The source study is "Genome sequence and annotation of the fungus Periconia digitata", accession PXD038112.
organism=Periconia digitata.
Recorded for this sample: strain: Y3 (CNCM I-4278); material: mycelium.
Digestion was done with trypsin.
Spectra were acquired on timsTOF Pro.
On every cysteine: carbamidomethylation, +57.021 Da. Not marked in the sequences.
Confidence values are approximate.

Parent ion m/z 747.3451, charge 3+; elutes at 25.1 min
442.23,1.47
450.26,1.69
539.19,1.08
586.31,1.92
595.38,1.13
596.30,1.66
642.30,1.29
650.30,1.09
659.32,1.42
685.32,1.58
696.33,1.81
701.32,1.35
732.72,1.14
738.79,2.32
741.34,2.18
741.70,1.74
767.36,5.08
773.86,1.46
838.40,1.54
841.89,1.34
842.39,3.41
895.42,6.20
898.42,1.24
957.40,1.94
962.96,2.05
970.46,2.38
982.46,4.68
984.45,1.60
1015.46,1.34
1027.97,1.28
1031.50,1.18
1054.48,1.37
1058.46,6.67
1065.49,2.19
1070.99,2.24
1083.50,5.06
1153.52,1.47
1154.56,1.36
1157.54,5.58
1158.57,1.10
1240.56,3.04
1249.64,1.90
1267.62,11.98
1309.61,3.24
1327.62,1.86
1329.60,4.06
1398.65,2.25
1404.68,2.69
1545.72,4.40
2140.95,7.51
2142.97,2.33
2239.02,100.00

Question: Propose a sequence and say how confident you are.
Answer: VSEELHFDTVTSGASDDFRK, 99%

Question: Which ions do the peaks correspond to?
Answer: y6 = 767.36 | y7 = 838.40 | y8 = 895.42 | y9 = 982.46 | y10 = 1083.50 | y13 = 1398.65 | y14 = 1545.72 | y15(2+) = 841.89 | y16(2+) = 898.42 | y17(2+) = 962.96 | y17(3+) = 642.30 | y18(3+) = 685.32 | y19 = 2140.95 | y19(2+) = 1070.99 | b7 = 842.39 | b9 = 1058.46 | b10 = 1157.54 | y10-H2O = 1065.49 | b11-H2O = 1240.56 | b12-H2O = 1327.62 | p-H2O(3+) = 741.34